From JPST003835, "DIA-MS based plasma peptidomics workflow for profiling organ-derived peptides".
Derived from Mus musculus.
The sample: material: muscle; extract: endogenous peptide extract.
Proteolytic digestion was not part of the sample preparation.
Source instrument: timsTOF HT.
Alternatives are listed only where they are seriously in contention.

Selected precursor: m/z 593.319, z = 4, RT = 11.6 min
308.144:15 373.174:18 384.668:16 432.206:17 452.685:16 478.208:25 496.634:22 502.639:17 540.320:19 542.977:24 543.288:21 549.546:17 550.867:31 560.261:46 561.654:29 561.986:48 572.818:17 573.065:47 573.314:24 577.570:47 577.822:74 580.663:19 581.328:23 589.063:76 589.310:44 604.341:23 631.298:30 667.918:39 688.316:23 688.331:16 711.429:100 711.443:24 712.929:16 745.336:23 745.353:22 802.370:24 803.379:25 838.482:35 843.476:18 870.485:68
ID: MRGSQAGGGM[Oxidation]SSFKTRVKSRIL
Assignment confidence: fairly confident, 90%
Calculated monoisotopic mass: 2369.2420 Da
Backbone bonds with an ion: 9 of 21
Protein's organism: Mus musculus
Order not fixed by the main ion series: M1-S4, S12-F13, K14-L22
Annotated peaks: 550.867 [y9²⁺]; 667.918 [y11²⁺]; 711.429 [y12²⁺]; 561.654 [y15³⁺]; 870.485 [y16²⁺]; 580.663 [y16³⁺]; 604.341 [y17³⁺]; 432.206 [b4]; 560.261 [b5]; 631.298 [b6]; 688.316 [b7]; 745.336 [b8]; 373.174 [b8²⁺]; 802.370 [b9]; 838.482 [y16-CH4SO²⁺]; 589.063 [prec-NH3⁴⁺]; 561.986 [y15³⁺ 13C]; 589.310 [prec-NH3⁴⁺ 13C]